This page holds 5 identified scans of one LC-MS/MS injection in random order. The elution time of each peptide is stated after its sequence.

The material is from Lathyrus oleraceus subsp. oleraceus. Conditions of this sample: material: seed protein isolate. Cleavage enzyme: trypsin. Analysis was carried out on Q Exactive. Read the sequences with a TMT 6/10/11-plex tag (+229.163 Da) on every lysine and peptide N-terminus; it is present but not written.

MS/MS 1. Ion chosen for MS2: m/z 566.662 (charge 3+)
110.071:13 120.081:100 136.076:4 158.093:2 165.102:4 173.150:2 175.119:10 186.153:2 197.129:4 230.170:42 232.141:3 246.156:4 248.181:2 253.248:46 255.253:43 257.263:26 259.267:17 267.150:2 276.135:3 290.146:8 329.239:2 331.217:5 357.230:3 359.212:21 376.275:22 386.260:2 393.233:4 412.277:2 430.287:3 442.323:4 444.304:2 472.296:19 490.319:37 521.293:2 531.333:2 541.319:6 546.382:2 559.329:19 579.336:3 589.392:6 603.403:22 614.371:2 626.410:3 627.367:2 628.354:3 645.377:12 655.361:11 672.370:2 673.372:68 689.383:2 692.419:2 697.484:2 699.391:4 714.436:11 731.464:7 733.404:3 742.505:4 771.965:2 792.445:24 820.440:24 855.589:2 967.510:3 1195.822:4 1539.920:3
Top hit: ELSNFFQINK (firm, 99%)
Fragment annotation: 376.275 [y1], 490.319 [y2], 603.403 [y3], 731.464 [y4], 359.212 [b1], 472.296 [b2], 559.329 [b3], 673.372 [b4], 820.440 [b5], 967.510 [b6], 714.436 [y4-NH3], 541.319 [b3-H2O], 655.361 [b4-H2O], 331.217 [a1], 444.304 [a2], 531.333 [a3], 645.377 [a4], 792.445 [a5], 276.135 [int(FQ)], 120.081 [imm F], 230.170 [whole tag]
RT (min): 68.9

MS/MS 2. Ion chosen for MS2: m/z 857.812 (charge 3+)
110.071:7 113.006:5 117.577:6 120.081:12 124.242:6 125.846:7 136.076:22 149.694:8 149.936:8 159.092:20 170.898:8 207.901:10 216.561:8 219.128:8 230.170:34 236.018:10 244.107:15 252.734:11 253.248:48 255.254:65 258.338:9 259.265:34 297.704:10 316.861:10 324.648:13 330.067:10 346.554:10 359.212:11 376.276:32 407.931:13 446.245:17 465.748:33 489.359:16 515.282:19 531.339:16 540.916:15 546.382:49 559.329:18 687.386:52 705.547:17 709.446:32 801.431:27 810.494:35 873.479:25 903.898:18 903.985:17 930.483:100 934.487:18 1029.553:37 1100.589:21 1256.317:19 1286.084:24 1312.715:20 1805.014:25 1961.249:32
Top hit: ESLQWGVAAGLYSGLTYGLK (firm, 99%)
Fragment annotation: 376.276 [y1], 489.359 [y2], 546.382 [y3], 709.446 [y4], 810.494 [y5], 359.212 [b1], 446.245 [b2], 559.329 [b3], 687.386 [b4], 930.483 [b6], 1029.553 [b7], 1100.589 [b8], 531.339 [a3], 244.107 [int(WG)], 136.076 [imm Y], 159.092 [imm W], 230.170 [whole tag]
RT (min): 116.6

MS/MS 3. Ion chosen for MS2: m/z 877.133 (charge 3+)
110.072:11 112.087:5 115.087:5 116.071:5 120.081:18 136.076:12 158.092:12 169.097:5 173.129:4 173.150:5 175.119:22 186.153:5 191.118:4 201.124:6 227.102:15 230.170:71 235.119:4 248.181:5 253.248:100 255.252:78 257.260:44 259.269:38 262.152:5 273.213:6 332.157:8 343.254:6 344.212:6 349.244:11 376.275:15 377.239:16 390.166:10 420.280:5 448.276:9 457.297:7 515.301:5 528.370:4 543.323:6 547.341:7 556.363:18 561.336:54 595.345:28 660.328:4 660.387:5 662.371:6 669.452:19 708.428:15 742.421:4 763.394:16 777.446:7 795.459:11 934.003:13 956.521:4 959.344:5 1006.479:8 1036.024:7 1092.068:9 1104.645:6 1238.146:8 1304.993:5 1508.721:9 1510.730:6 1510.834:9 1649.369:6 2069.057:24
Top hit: FAFLSLGRPEYLQDSDIVSSR (firm, 99%)
Fragment annotation: 175.119 [y1], 262.152 [y2], 561.336 [y5], 763.394 [y7], 1006.479 [y9], 1508.721 [y13], 377.239 [b1], 448.276 [b2], 595.345 [b3], 708.428 [b4], 795.459 [b5], 1510.834 [b11], 934.003 [b14(2+)], 2069.057 [b16], 158.092 [y1-NH3], 332.157 [y3-NH3], 543.323 [y5-H2O], 777.446 [b5-H2O], 1104.645 [b8-NH3], 349.244 [a1], 420.280 [a2], 390.166 [int(PEY)], 112.087 [imm R-NH3], 120.081 [imm F], 136.076 [imm Y], 230.170 [whole tag]
RT (min): 75.3

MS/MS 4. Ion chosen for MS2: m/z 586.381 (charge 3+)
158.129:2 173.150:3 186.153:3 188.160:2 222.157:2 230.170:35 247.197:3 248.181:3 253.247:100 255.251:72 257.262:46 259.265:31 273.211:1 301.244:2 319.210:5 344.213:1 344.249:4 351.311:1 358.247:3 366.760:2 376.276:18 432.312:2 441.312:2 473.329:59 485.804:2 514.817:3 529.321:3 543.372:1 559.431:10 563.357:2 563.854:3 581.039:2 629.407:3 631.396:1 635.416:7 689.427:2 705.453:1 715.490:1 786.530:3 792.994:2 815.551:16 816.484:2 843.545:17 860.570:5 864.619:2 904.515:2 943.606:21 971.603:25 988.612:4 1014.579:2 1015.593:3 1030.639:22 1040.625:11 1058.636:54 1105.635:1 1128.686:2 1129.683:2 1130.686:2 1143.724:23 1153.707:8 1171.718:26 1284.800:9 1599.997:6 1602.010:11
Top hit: KQQQSLLPK (firm, 99%)
Fragment annotation: 376.276 [y1], 473.329 [y2], 786.530 [y5], 715.490 [b2], 358.247 [b2(2+)], 843.545 [b3], 971.603 [b4], 1058.636 [b5], 1171.718 [b6], 1284.800 [b7], 1040.625 [b5-H2O], 1153.707 [b6-H2O], 559.431 [a1], 815.551 [a3], 943.606 [a4], 1030.639 [a5], 1143.724 [a6], 230.170 [whole tag]
RT (min): 38.7

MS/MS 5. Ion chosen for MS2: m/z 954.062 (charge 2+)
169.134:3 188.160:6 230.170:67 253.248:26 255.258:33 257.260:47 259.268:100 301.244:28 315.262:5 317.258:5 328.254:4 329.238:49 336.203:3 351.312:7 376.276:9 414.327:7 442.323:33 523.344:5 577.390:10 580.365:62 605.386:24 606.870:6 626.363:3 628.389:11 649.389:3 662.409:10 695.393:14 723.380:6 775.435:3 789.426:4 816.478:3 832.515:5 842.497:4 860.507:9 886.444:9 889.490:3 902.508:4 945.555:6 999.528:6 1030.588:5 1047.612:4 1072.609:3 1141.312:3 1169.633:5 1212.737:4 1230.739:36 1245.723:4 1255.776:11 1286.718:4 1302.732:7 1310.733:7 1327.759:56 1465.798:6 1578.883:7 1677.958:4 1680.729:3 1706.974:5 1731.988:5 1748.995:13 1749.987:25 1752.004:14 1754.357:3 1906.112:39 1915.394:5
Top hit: VLYGPTPVRDGFK (firm, 99%)
Fragment annotation: 376.276 [y1], 523.344 [y2], 580.365 [y3], 695.393 [y4], 1047.612 [y7], 1245.723 [y9], 1302.732 [y10], 1465.798 [y11], 1578.883 [y12], 329.238 [b1], 442.323 [b2], 605.386 [b3], 662.409 [b4], 860.507 [b6], 1212.737 [b9], 606.870 [b9(2+)], 1327.759 [b10], 1030.588 [y7-NH3], 842.497 [b6-H2O], 1310.733 [b10-NH3], 301.244 [a1], 414.327 [a2], 577.390 [a3], 832.515 [a6], 945.555 [precursor-NH3(2+)], 230.170 [whole tag]
RT (min): 53.3